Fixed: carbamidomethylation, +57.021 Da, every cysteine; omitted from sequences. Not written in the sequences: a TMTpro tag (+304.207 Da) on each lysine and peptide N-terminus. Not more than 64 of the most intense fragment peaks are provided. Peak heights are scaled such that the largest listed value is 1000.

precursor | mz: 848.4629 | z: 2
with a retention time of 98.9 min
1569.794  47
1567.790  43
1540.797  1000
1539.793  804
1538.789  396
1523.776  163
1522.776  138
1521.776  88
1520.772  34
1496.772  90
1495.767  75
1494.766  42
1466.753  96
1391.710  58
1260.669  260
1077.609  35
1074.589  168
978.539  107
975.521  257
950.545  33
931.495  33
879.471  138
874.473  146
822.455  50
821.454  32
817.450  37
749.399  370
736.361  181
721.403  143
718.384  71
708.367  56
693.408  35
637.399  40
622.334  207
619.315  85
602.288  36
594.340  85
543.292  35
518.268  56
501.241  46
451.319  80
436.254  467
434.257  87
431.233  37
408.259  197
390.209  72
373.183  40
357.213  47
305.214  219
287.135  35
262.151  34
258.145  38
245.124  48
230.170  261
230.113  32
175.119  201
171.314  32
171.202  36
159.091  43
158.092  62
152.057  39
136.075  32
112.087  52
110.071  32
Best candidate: MWVTGVVTQGASR [99%]
PTMs: only the fixed ones | Precursor mass error: +0.8 ppm | Explained intensity: 44% | Backbone bonds with an ion: 11 of 12 | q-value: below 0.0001 | Protein: Lactadherin (MFGE8, Q08431) | Precursor neutral mass: 1694.911 Da
Matched peaks:
immonium R-NH3: 112.087
y1-NH3: 158.092
immonium W: 159.091
y1: 175.119
y2-NH3: 245.124
internal VTG: 258.145
y2: 262.151
internal TQG: 287.135
whole tag: 305.214
internal VTGV: 357.213
y4-NH3: 373.183
y4: 390.209
a1: 408.259
b1: 436.254
y5-NH3: 501.241
y5: 518.268
a2: 594.340
y6-NH3: 602.288
y6: 619.315
b2: 622.334
a3: 693.408
y7: 718.384
b3: 721.403
y8: 817.450
b4: 822.455
y9: 874.473
b5: 879.471
a6: 950.545
y10: 975.521
b6: 978.539
y11: 1074.589
b7: 1077.609
y12: 1260.669

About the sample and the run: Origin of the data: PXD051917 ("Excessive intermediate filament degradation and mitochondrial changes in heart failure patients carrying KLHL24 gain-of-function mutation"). Taxon: Homo sapiens. The proteins had been digested by trypsin. Spectra from Orbitrap Exploris 480, fragmentation method HCD.